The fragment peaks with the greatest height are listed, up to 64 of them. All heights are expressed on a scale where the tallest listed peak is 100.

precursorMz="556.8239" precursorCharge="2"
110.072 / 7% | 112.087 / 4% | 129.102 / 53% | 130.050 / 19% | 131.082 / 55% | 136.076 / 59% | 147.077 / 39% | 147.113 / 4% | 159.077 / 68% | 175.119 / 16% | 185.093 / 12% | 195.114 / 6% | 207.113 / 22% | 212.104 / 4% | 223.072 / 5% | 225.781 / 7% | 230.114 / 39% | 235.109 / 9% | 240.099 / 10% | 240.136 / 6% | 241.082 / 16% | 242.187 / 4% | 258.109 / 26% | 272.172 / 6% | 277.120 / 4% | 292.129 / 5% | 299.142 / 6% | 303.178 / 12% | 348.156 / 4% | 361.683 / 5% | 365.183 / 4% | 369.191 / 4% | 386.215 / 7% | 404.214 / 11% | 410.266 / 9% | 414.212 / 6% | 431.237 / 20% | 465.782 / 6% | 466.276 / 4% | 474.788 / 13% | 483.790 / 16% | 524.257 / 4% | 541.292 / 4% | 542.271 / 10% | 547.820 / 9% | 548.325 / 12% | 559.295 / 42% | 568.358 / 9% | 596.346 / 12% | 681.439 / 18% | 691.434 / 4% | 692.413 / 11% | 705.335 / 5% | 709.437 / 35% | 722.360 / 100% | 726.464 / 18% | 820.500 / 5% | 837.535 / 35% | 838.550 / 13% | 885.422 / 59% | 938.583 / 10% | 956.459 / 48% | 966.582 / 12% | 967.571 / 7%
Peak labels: 147.077 (y1 +Q), 404.214 (y3 +KE), 230.114 (b2 +QT), 386.215 (b3 +R), 709.437 (b6 +PIL), 837.535 (b7 +K), 966.582 (b8 +E), 483.790 (b8^2), 130.050 (y1-NH3), 258.109 (y2-H2O), 212.104 (b2-H2O), 369.191 (b3-NH3), 692.413 (b6-NH3), 820.500 (b7-NH3), 410.266 (b7-H2O^2), 474.788 (b8-H2O^2), 681.439 (a6), 938.583 (a8), 547.820 (precursor-H2O^2), 112.087 (imm. R-NH3), 548.325 (precursor-H2O^2 isotope)
Leading candidate: QTRPILKEQ (confidence 99%)
Modifications: none | Elemental formula: C48H85N15O15 | Monoisotopic mass: 1111.6350 Da | Share of listed intensity explained: 30% | Cleavages seen: 5 of 8 | Source protein: Keratin, type I cytoskeletal 16 (KRT16, P08779) | Position in protein: 454-462 | Taxon: Homo sapiens | Peptide ends: one end was not made by the enzyme | Residues the ladder does not order: Q1-T2, P4-L6

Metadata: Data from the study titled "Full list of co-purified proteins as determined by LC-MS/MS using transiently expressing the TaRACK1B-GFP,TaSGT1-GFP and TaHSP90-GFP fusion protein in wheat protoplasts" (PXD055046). Organism(s): Triticum aestivum. Sample details: material: protoplasts; genotype: transient expression of TaSGT1-GFP; treatment: bait TaSGT1-GFP; time: 16 h after transfection; extract: immunoprecipitation eluate. Protease for the digest: trypsin. Precursor fragmentation: HCD.